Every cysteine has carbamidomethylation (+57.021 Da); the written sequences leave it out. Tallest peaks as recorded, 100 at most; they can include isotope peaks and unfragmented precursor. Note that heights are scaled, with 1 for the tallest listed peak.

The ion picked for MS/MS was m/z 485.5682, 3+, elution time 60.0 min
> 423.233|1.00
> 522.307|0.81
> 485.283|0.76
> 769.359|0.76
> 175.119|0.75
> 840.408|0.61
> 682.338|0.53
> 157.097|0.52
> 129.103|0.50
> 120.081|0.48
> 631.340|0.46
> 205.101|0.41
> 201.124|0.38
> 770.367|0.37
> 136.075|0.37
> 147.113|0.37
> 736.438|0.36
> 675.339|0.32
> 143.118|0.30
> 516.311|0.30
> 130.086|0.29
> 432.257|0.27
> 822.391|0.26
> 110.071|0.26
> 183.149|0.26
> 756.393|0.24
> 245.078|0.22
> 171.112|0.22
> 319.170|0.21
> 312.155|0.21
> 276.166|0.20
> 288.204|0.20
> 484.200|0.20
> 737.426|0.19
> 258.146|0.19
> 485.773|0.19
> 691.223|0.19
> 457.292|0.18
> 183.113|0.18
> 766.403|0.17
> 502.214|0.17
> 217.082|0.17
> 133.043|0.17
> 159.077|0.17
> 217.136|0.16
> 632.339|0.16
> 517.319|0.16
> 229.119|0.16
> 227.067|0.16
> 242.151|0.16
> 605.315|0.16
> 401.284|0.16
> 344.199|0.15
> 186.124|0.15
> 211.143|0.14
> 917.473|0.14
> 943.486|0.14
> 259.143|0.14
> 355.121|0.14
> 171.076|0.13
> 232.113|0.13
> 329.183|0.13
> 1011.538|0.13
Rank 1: EDISGIASCVFTR
How sure: almost certain, 99%
Formula: C61H99N17O22S
Calculated mass: 1453.6871 Da
Error: -3.0 ppm
Explained intensity: 40%
Bond coverage: 9 of 12
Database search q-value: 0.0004
Observed mass: 1453.683 Da
Residues whose order the peaks leave open: E1-D2, I3-G5
Peaks accounted for:
* 175.119 = y1
* 276.166 = y2
* 423.233 = y3
* 522.307 = y4
* 682.338 = y5
* 769.359 = y6
* 840.408 = y7
* 245.078 = b2
* 502.214 = b5
* 259.143 = y2-NH3
* 822.391 = y7-H2O
* 227.067 = b2-H2O
* 217.082 = a2
* 242.151 = int. GIA
* 258.146 = int. ISG
* 329.183 = int. SGIA
* 120.081 = immonium F
* 133.043 = immonium C(cam)
* 770.367 = y6 isotope

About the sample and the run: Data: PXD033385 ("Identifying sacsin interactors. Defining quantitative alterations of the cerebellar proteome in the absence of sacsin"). Species listed for the study: Homo sapiens and Mus musculus. enzyme=trypsin. Fragmentation | HCD.